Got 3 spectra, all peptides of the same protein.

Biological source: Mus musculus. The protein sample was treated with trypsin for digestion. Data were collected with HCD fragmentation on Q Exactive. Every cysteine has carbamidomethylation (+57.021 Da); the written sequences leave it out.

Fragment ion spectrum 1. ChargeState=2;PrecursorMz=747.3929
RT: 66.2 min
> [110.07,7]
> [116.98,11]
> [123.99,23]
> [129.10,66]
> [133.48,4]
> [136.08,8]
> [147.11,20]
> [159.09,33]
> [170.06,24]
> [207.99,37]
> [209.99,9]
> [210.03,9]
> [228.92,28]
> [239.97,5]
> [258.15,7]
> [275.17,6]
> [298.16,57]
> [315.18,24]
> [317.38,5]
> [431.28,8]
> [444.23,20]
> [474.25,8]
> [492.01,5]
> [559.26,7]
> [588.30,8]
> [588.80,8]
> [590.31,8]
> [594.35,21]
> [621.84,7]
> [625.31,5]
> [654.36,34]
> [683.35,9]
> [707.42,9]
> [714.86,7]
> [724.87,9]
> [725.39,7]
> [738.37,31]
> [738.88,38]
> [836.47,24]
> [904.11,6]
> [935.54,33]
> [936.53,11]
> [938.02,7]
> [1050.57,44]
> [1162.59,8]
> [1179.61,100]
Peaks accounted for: y1-H2O+ at 129.10, Y immonium at 136.08, y1+ at 147.11, W immonium at 159.09, y2-NH3+ at 258.15, y2+ at 275.17, b2-NH3+ at 298.16, b2+ at 315.18, y3+ at 431.28, b3+ at 444.23, y9++ at 590.31, y4+ at 594.35, y10++ at 654.36, y5+ at 707.42, precursor-NH3++ at 738.88, y6+ at 836.47, y7+ at 935.54, y8+ at 1050.57, y9-NH3+ at 1162.59, y9+ at 1179.61
Leading candidate: WKEDVELYRQK
Est. probability: 0.99
Alternatives: none in contention

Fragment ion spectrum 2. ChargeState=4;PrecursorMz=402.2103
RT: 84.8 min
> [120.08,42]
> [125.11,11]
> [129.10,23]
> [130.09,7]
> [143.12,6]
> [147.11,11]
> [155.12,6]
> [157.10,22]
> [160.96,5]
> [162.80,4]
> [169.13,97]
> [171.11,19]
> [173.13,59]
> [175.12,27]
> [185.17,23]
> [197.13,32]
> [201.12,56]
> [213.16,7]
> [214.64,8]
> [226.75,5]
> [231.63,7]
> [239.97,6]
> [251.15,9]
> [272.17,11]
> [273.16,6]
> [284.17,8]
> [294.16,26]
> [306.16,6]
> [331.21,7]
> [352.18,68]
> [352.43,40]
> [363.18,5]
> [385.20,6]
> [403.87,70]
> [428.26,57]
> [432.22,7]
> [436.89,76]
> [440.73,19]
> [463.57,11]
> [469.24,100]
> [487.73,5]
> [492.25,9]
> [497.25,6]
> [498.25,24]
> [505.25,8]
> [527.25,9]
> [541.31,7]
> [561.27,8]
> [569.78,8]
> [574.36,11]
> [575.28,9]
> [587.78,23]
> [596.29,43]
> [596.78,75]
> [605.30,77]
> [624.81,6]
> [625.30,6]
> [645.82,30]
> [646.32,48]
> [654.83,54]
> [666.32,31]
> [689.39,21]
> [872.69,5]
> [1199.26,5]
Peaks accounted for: F immonium at 120.08, internal-VA-CO at 143.12, internal-PV-CO at 169.13, internal-VA at 171.11, a2+ at 173.13, y1+ at 175.12, internal-PV at 197.13, b2+ at 201.12, y3++ at 231.63, y6+++ at 294.16, y2+ at 306.16, y11++++ at 352.18, y11++++ iso1 at 352.43, y9+++ at 403.87, y6-NH3++ at 432.22, y10+++ at 436.89, y6++ at 440.73, y11+++ at 469.24, y12+++ at 498.25, y7++ at 505.25, y8-NH3++ at 561.27, y8++ at 569.78, y9-H2O++ at 596.29, y9-NH3++ at 596.78, y9++ at 605.30, y10-H2O++ at 645.82, y10-NH3++ at 646.32, y10++ at 654.83
Leading candidate: LSPVAEEFRDRMR
Est. probability: 0.99
Alternatives: none in contention

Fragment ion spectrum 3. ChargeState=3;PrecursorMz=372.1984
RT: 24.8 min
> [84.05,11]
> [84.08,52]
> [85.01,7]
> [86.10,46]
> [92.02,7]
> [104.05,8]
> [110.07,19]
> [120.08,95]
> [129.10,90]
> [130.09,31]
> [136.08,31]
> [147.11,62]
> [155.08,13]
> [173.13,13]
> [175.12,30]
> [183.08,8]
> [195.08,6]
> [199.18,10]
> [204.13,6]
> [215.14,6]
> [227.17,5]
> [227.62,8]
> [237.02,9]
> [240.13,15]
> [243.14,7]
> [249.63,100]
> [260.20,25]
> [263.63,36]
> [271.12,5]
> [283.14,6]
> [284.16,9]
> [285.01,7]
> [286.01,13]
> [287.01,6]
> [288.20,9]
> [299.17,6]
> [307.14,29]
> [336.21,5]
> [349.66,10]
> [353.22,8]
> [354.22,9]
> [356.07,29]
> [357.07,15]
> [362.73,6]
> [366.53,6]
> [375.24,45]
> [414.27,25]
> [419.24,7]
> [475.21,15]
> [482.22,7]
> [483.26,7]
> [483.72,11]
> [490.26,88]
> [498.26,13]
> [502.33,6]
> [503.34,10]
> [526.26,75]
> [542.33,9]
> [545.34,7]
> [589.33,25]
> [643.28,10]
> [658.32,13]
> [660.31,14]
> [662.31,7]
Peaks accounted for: L/I immonium at 86.10, M immonium at 104.05, H immonium at 110.07, y1+ at 175.12, b4++ at 263.63, b2-NH3+ at 271.12, y2+ at 288.20, y3+ at 375.24, y4+ at 490.26, a4+ at 498.26, b4+ at 526.26, y5+ at 589.33
Leading candidate: MRTHVDSLR
Est. probability: 0.99
Alternatives: none in contention

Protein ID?
Apolipoprotein A-I (Apoa1, Q00623).

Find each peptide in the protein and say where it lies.
WKEDVELYRQK (131-141), LSPVAEEFRDRMR (164-176), MRTHVDSLR (175-183).

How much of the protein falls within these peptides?
31/264 residues (12%).